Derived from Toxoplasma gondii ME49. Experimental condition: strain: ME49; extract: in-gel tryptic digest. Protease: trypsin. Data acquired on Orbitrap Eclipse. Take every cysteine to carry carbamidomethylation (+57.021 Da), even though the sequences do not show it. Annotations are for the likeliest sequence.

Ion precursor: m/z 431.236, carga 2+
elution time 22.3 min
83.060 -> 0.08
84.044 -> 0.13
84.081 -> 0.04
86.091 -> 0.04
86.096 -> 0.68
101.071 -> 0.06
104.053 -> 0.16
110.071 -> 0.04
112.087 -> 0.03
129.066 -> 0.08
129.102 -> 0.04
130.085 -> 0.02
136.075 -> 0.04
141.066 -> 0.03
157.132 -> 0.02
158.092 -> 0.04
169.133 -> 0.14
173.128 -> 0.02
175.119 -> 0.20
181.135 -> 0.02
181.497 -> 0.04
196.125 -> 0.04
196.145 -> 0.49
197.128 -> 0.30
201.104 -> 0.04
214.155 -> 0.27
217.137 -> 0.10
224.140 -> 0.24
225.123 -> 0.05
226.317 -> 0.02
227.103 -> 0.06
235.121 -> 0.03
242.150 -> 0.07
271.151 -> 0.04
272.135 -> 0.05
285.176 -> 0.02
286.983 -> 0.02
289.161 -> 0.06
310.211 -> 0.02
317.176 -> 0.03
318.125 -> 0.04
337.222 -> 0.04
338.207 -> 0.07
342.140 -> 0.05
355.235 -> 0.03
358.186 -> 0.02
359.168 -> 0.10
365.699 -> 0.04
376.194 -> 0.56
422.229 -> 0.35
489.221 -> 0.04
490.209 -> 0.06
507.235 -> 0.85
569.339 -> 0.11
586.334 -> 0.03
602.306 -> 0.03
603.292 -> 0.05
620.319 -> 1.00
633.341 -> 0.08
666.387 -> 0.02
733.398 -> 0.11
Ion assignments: 175.119: y_1 +R, 289.161: y_2 +N, 376.194: y_3 +S, 507.235: y_4 +M, 620.319: y_5 +L, 733.398: y_6 +L, 242.150: b_2 +QL, 355.235: b_3 +L, 158.092: y_1-NH3, 271.151: y_2-H2O, 272.135: y_2-NH3, 358.186: y_3-H2O, 359.168: y_3-NH3, 489.221: y_4-H2O, 490.209: y_4-NH3, 602.306: y_5-H2O, 603.292: y_5-NH3, 224.140: b_2-H2O, 225.123: b_2-NH3, 337.222: b_3-H2O, 338.207: b_3-NH3, 101.071: a_1, 214.155: a_2, 422.229: prec-H2O++, 84.044: imm Q-NH3, 86.096: imm L/I, 104.053: imm M, 112.087: imm R-NH3
Shortlist: {"QLLMSNR": "high"}
Modified residues: none
Calculated monoisotopic mass: 860.4538 Da
Explained intensity: 71%
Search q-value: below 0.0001
From protein: Peptidase M16, alpha subunit, putative (TGME49_202680, S8GED8)
Residues: 498-504
Order not shown by the fragments: none